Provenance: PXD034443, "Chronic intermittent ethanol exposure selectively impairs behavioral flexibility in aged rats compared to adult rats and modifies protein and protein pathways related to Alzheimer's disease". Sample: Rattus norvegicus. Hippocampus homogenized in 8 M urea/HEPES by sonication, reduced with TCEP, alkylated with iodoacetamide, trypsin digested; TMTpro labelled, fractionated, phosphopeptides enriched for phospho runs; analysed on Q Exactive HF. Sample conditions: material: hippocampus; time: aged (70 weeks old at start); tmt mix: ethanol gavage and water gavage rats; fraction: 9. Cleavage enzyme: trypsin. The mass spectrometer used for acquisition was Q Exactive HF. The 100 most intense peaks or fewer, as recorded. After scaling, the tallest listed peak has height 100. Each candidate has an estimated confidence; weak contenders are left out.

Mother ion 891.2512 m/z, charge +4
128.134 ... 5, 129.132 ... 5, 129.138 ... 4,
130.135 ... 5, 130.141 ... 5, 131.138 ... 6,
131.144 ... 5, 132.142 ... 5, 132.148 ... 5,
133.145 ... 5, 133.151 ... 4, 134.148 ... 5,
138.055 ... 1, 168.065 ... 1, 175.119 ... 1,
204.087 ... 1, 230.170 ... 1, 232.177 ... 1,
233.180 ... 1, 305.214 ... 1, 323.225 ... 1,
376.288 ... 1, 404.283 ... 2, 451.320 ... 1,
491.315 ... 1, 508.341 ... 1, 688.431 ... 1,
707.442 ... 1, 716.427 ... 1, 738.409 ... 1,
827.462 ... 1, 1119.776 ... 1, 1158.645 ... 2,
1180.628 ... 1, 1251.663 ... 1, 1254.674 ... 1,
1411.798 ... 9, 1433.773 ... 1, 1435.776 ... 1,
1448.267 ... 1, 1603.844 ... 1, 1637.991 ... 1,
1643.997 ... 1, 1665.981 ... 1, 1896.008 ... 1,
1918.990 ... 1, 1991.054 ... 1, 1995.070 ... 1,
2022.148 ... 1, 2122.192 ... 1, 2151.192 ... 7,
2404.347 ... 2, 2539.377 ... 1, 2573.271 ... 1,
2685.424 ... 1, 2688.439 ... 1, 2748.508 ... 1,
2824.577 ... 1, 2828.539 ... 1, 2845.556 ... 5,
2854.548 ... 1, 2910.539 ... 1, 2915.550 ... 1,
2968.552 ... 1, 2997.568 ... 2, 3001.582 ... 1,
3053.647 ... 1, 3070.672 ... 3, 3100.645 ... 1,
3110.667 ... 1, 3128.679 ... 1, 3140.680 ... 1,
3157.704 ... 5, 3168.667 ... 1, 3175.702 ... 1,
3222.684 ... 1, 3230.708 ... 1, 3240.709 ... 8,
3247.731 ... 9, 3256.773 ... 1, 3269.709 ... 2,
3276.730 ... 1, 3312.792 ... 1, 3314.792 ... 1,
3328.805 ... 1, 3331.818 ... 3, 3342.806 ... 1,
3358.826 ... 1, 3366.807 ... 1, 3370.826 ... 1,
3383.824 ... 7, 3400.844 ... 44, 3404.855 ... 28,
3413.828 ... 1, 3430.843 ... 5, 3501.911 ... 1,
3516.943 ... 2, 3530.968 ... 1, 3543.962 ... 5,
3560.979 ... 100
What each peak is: 128.134 (tag reporter), 129.132 (tag reporter), 129.138 (tag reporter), 130.135 (tag reporter), 130.141 (tag reporter), 131.138 (tag reporter), 131.144 (tag reporter), 132.142 (tag reporter), 132.148 (tag reporter), 133.145 (tag reporter), 133.151 (tag reporter), 134.148 (tag reporter), 305.214 (whole tag), 376.288 (a1), 404.283 (b1), 451.320 (y1), 491.315 (b2), 508.341 (y2), 688.431 (a4), 707.442 (y4), 716.427 (b4), 1158.645 (y9), 1411.798 (y11), 1643.997 (b10), 1918.990 (y16), 2151.192 (b15), 2404.347 (b17), 2539.377 (y19), 2828.539 (y22-H2O), 3053.647 (y24-H2O), 3140.680 (y25-H2O)
Matches:
1. (tmtpro)-VSPQPPLSTK(tmtpro)PSTAEPRPPAGEAQGK(tmtpro) and a sodium ion in place of a proton (+21.982 Da), position not fixed by the fragments (low, 40%)
Precursor neutral mass: 3560.976 Da